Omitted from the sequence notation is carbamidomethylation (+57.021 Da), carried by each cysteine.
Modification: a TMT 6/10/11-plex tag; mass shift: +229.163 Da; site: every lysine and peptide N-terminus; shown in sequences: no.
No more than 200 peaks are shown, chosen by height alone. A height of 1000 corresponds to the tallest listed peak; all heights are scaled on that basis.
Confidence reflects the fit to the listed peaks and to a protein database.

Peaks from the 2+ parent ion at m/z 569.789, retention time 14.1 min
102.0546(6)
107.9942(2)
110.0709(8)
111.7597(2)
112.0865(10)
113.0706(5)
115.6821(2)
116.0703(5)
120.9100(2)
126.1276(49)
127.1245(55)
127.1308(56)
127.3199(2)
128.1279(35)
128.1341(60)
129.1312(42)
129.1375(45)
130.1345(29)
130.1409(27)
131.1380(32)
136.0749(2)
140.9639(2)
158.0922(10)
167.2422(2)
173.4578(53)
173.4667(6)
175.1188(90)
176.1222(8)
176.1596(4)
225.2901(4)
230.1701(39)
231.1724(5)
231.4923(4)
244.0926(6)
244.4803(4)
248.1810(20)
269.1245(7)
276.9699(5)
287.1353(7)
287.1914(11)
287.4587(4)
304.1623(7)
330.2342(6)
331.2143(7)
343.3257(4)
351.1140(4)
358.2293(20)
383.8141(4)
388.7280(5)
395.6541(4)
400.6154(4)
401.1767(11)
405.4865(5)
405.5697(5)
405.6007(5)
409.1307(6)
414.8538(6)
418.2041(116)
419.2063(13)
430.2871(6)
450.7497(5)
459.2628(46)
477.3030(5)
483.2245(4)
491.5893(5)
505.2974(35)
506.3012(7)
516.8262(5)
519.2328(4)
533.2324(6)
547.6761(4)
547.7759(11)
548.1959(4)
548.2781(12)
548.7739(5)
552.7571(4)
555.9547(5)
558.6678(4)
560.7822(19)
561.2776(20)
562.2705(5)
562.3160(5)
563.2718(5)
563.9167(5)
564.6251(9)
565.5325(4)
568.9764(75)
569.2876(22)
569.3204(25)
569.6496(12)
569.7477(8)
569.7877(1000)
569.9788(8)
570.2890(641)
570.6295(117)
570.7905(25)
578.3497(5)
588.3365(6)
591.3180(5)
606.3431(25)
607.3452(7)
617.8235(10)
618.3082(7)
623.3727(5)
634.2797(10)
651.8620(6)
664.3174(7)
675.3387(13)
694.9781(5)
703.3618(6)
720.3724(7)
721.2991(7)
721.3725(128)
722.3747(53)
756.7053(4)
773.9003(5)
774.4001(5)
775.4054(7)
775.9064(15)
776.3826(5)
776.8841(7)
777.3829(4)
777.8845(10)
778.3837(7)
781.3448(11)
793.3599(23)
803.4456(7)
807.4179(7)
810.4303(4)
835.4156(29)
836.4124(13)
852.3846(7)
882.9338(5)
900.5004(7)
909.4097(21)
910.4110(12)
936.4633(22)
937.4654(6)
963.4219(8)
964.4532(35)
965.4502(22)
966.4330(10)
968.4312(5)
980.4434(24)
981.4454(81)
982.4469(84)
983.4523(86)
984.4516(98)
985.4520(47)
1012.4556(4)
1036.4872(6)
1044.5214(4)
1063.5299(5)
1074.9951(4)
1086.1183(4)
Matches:
1) GAFTDNER [confident, 99%]
Molecular formula: C45[13C]4H76N13[15N]O17 | Intensity explained: 69% | Bond coverage: 7 of 7 | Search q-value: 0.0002 | Source protein: Presequence protease, mitochondrial (PITRM1, Q5JRX3) | Organism: Homo sapiens | Measured neutral mass: 1137.563 Da | Order taken from the database: none
Fragment matches: immonium E at 102.0546 | immonium R-NH3 at 112.0865 | reporter ion at 126.1276 | reporter ion at 127.1245 | reporter ion at 127.1308 | reporter ion at 128.1279 | reporter ion at 128.1341 | reporter ion at 129.1312 | reporter ion at 129.1375 | reporter ion at 130.1345 | reporter ion at 130.1409 | reporter ion at 131.1380 | y1-NH3 at 158.0922 | y1 at 175.1188 | y1 iso1 at 176.1222 | tag ion at 230.1701 | tag ion iso1 at 231.1724 | y2-NH3 at 287.1353 | b1 at 287.1914 | y2 at 304.1623 | a2 at 330.2342 | b2 at 358.2293 | y3-NH3 at 401.1767 | y3 at 418.2041 | y3 iso1 at 419.2063 | a3 at 477.3030 | b3 at 505.2974 | b3 iso1 at 506.3012 | y4 at 533.2324 | precursor-H2O(2+) at 560.7822 | precursor-NH3(2+) at 561.2776 | precursor(2+) at 569.7877 | precursor(2+) iso1 at 570.2890 | precursor(2+) iso2 at 570.7905 | a4 at 578.3497 | b4-H2O at 588.3365 | b4 at 606.3431 | b4 iso1 at 607.3452 | y5 at 634.2797 | b5-H2O at 703.3618 | b5 at 721.3725 | b5 iso1 at 722.3747 | y6 at 781.3448 | a6 at 807.4179 | b6 at 835.4156 | b6 iso1 at 836.4124 | y7 at 852.3846 | a7 at 936.4633 | a7 iso1 at 937.4654 | b7 at 964.4532 | b7 iso1 at 965.4502

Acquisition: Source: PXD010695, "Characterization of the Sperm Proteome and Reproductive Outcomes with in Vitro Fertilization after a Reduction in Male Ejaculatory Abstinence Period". This one is from Homo sapiens. Experimental condition: material: sperm from semen; clinical group: normal. Proteolysis: trypsin. Fragmentation was carried out by HCD, with Orbitrap Fusion as the instrument.